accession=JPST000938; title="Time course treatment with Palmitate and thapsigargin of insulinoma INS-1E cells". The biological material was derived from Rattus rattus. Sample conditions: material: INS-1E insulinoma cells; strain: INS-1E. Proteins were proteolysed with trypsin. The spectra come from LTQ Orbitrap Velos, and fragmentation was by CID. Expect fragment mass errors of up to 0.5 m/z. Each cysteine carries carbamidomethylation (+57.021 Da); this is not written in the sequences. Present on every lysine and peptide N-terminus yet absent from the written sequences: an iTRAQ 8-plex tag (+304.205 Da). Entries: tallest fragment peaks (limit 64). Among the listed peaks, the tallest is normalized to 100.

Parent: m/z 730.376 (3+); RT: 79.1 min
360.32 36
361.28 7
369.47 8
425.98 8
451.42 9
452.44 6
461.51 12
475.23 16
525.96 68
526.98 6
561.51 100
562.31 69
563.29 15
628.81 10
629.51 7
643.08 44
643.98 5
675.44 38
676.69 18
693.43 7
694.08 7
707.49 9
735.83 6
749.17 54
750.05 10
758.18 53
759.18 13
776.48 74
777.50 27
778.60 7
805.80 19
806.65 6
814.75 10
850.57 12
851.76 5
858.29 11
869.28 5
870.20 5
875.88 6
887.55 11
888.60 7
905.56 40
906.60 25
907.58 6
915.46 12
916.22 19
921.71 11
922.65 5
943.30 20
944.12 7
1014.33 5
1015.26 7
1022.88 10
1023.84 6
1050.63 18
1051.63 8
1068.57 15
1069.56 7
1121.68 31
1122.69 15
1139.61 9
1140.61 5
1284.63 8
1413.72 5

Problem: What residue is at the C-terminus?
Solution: Arginine, i.e. R.

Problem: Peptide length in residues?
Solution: 16 amino acid residues.

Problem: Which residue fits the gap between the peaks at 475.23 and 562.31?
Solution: Gap of 87.08 observed, consistent with residue mass 87.03 for serine (S).

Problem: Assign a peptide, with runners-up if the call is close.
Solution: FREIAEAYETLSDANR
Reliability: confident, 99%

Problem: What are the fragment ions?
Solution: y3 360.32, y4 475.23, y5 562.31, y6 675.44, y7 776.48, y8 905.56, y9 1068.57, y10 1139.61, b3^2 369.47, b4 850.57, b4^2 425.98, b5 921.71, b5^2 461.51, b6 1050.63, b7 1121.68, b7^2 561.51, b8 1284.63, b8^2 643.08, b9 1413.72, b9^2 707.49, b10^2 758.18, b11^2 814.75, b12^2 858.29, b13^2 915.46, b10-18^2 749.17, b6^2 or y9-18^2 525.96, y3 isotope 361.28, y5 isotope 563.29, y7 isotope 777.50, b4 isotope 851.76, y8 isotope 906.60, b5 isotope 922.65, b6 isotope 1051.63, y9 isotope 1069.56, b7 isotope 1122.69, y10 isotope 1140.61

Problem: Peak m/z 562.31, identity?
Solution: m/z 562.31 = y5; the last 5 residues (SDANR), charge 1+.